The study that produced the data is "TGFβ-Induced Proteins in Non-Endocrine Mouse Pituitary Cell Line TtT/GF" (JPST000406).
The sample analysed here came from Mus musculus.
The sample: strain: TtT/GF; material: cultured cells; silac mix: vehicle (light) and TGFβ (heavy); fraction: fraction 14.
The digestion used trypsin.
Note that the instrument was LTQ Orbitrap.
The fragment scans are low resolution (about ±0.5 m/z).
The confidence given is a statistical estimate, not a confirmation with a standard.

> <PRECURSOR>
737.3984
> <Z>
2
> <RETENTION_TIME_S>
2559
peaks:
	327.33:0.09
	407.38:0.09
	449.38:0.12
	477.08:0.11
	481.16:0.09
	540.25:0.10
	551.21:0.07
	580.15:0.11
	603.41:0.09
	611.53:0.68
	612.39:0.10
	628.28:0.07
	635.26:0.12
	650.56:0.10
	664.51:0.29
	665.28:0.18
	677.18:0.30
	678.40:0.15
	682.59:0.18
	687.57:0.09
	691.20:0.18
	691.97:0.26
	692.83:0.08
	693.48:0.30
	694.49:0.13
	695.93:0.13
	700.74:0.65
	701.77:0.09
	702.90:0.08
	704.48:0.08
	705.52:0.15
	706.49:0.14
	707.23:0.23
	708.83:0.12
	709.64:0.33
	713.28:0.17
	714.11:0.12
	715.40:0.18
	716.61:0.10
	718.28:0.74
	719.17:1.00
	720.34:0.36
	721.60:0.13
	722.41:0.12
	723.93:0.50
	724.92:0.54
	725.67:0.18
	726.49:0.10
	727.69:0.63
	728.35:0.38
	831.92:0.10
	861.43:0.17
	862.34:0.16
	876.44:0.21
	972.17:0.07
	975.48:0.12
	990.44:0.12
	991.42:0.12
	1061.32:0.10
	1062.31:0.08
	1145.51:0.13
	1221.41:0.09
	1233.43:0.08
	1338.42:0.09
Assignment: SYR(+6)AEIAHNVSSK(+6), toss-up, 50%; alternatively none of these, toss-up, 50%
Annotation: 327.33 = y3; 540.25 = y5; 677.18 = y6; 728.35 = parent-H2O(2+); 861.43 = y8; 990.44 = y9; 1061.32 = y10; 1062.31 = y10 13C